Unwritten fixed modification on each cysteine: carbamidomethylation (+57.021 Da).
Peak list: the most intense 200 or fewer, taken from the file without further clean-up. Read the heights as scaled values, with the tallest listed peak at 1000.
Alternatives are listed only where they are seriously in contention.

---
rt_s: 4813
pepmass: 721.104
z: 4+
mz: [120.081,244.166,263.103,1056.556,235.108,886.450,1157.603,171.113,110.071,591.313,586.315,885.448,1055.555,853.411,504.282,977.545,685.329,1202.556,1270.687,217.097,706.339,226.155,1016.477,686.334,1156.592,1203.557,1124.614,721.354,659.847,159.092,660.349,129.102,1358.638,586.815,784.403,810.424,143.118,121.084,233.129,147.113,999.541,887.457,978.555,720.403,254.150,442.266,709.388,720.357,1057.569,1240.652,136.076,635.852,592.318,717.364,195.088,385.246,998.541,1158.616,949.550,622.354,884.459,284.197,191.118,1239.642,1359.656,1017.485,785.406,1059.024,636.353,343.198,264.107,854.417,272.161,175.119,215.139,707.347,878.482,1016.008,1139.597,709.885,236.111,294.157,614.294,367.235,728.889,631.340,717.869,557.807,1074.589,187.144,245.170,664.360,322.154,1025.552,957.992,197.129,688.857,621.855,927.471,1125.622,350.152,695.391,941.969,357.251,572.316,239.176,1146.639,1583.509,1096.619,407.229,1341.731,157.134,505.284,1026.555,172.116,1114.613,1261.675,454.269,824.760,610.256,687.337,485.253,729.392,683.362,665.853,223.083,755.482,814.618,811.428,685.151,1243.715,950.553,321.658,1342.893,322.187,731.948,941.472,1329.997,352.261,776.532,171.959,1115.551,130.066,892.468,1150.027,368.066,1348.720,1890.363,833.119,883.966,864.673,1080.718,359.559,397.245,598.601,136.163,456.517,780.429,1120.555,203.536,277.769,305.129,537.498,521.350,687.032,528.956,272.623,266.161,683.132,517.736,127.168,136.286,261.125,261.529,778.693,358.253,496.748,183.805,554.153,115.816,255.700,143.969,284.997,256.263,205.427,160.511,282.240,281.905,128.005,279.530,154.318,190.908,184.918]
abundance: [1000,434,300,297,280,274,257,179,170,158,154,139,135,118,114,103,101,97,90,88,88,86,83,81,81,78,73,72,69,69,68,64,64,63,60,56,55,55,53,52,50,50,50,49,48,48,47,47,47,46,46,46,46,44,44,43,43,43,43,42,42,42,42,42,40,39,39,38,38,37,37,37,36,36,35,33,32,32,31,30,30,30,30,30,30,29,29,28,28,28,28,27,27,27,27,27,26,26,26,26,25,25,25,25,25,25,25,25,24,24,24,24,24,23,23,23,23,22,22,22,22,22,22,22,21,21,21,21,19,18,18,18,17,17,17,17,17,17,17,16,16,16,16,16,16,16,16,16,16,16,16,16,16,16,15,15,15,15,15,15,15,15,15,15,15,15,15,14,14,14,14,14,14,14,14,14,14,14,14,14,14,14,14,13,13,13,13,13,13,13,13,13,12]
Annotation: 147.11 y1, 244.17 y2, 407.23 y3, 504.28 y4, 591.31 y5, 706.34 y6, 853.41 y7, 1016.48 y8, 1202.56 y9, 1358.64 y11, 824.76 y21³⁺, 263.10 b2, 129.10 y1-H2O, 226.16 y2-H2O, 235.11 a2, 143.12 internal AV-CO, 171.11 internal AV, 195.09 internal HG, 233.13 internal PY-CO, 261.13 internal PY, 294.16 internal VHG, 322.15 internal WY-CO, 350.15 internal WY, 367.24 internal PAVV, 110.07 imm(H), 120.08 imm(F), 136.08 imm(Y), 159.09 imm(W), 121.08 imm(F)+i, 172.12 internal AV+i, 236.11 a2+i, 245.17 y2+i, 264.11 b2+i, 505.28 y4+i, 592.32 y5+i, 707.35 y6+i, 854.42 y7+i, 1017.49 y8+i, 1203.56 y9+i
Proposed peptide: FDFPDELRPAVVHGVWYFN(deam)SPYPK
Confidence: almost certain
Modifications: deamidation on N19
Calculated monoisotopic mass: 2880.3912 Da
Backbone bonds with an ion: 12 of 23
Protein's organism: Homo sapiens
Observed mass: 2880.387 Da
Order not shown by the fragments: F1-D2, P4-H13, G14-V15

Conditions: The sample analysed here came from Homo sapiens. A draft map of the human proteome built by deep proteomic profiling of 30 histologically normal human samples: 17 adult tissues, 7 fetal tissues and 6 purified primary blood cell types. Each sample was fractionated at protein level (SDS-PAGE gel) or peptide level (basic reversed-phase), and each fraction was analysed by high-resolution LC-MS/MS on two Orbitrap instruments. Experimental condition: clinical group: histologically normal; time: adult; material: frontal cortex; extract: basic reversed-phase peptide fractionation; method: basic reversed-phase fractionation, LTQ Orbitrap Elite; fraction: 02. The digestion used trypsin. Fragmentation technique: HCD.